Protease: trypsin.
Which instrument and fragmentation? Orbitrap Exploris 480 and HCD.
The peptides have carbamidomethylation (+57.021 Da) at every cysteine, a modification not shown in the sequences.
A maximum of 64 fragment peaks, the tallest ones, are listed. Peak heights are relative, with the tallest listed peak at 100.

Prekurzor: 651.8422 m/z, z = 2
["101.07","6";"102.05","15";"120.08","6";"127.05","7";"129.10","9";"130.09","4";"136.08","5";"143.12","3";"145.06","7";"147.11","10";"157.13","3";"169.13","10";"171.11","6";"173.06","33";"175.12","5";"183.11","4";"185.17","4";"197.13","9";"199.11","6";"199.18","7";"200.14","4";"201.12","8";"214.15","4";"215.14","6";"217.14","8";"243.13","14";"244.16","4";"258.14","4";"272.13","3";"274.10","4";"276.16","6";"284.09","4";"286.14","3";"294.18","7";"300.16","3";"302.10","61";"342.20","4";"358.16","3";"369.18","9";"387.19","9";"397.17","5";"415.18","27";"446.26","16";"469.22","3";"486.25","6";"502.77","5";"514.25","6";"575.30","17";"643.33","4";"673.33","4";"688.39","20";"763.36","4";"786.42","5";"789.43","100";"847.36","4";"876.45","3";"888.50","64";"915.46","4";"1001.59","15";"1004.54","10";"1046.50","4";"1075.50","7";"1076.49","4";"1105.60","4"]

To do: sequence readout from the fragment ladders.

The precursor m/z of 651.8422 at charge 2+ translates to a neutral mass of 1301.670 Da.

y ions: C-terminus first, starting mass water plus a proton (19.018):
y1 147.11: +128.09 = K
y2 276.16: +129.05 = E
y4 446.26: +170.10 = a gap (could be A + V, or G + L/I, in either order)
y5 575.30: +129.04 = E
y6 688.39: +113.09 = L/I
y7 789.43: +101.04 = T
y8 888.50: +99.07 = V
y9 1001.59: +113.09 = L/I
Remainder from the last y ion to MH+: 301.09 = a gap (could be D + W, in either order)

In the b series, reading runs from the N-terminus and begins at a proton (1.007):
b2 173.06: +172.05 = a gap (could be D + G, in either order)
b3 302.10: +129.04 = E
b4 415.18: +113.08 = L/I
b5 514.25: +99.07 = V

Sequence with mass gaps: [gap 172.05]ELVTLE[gap 170.10]EK. Each L may be isoleucine.

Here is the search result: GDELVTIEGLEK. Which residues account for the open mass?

172.05 = GD (calculated 172.048)
170.10 = GL (calculated 170.106)
Peptide mass: 1301.671 Da (calculated).

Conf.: 99%
Matched peaks: 789.43 = y7, 888.50 = y8, 302.10 = b3, 173.06 = b2, 415.18 = b4, 688.39 = y6, 575.30 = y5, 446.26 = y4, 1001.59 = y9, 102.05 = Imm-E, 243.13 = int(EL), 147.11 = y1, 387.19 = a4, 197.13 = int(TI-H2O), 129.10 = y1-H2O, 201.12 = int(VT), 145.06 = a2, 276.16 = y2, 215.14 = int(TI), 514.25 = b5, 171.11 = int(GL), 397.17 = b4-H2O, 284.09 = b3-H2O, 342.20 = int(ELV), 643.33 = parent-NH3++, 183.11 = int(VT-H2O), 274.10 = a3, 258.14 = y2-H2O, 130.09 = y1-NH3, 300.16 = int(IEG), 143.12 = int(GL-CO)